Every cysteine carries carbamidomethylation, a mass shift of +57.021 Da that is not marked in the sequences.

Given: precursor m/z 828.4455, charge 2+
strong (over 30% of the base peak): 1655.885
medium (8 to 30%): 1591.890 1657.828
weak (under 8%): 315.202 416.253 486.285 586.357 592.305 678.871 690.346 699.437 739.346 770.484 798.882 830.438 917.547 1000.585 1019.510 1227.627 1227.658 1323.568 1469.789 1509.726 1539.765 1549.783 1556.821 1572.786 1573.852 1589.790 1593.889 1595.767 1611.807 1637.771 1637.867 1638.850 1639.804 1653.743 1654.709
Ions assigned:
m/z 315.202: y3
m/z 416.253: y4
m/z 586.357: y6
m/z 592.305: b5
m/z 699.437: y7
m/z 739.346: b6
m/z 770.484: y8
m/z 917.547: y9
m/z 1000.585: y10-CH4SO
m/z 1227.658: y11
m/z 1469.789: y13
m/z 1539.765: y14-NH3
m/z 1556.821: y14
m/z 1655.885: precursor
Potential peptides:
1. VSNKYM[+15.9949]FAIVATPAK | 90%
Mods: oxidation on M6
Theoretical neutral mass: 1654.8753 Da
Precursor mass error: +0.7 ppm
Matched intensity: 65%
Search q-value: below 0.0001
Observed mass: 1654.876 Da

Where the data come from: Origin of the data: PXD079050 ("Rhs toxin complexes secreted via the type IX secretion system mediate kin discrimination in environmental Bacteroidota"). The biological source of the sample is Chryseobacterium nematophagum. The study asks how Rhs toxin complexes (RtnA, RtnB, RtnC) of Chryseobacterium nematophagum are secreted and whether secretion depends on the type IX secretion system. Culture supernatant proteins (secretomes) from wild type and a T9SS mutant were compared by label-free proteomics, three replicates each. Conditions of this sample: material: culture supernatant (secreted proteins); genotype: wild type; time: overnight culture; extract: TCA precipitation. The proteins had been digested by trypsin. Source instrument: timsTOF HT.